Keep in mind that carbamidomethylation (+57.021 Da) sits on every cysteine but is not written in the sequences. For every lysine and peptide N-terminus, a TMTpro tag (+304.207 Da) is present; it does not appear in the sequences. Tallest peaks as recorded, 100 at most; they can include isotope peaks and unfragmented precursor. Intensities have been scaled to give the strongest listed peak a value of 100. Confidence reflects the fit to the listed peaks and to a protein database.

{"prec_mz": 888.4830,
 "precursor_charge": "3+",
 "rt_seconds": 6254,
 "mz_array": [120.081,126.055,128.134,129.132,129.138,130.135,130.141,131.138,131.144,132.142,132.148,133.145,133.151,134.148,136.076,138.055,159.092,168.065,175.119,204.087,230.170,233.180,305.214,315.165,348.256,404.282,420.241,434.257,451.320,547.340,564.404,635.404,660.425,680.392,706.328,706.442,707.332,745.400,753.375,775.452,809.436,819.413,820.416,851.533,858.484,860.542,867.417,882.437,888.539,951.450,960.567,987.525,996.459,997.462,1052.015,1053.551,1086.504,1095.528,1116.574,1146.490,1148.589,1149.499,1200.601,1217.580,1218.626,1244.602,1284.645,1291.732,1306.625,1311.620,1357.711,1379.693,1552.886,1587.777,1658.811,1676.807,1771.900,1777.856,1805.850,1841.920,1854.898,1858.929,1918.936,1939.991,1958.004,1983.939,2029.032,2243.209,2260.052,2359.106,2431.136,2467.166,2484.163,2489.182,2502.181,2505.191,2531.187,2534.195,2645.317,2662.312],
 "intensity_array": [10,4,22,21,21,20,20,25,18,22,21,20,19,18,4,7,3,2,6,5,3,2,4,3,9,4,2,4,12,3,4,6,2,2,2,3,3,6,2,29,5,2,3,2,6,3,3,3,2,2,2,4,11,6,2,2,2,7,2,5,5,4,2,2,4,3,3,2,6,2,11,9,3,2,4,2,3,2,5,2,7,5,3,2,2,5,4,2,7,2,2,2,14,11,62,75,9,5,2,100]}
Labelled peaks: -
Suggested sequence: unknown

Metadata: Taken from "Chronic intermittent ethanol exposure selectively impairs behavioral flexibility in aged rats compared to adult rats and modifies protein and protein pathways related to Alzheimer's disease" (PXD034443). The sample analysed here came from Rattus norvegicus. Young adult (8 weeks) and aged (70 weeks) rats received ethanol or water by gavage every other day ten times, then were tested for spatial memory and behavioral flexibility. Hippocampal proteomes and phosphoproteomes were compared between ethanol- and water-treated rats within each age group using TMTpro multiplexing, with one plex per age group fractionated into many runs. Sample conditions: material: hippocampus; time: aged (70 weeks old at start); tmt mix: ethanol gavage and water gavage rats; fraction: 24. Peptides were generated by digestion with trypsin. The data come from Q Exactive HF.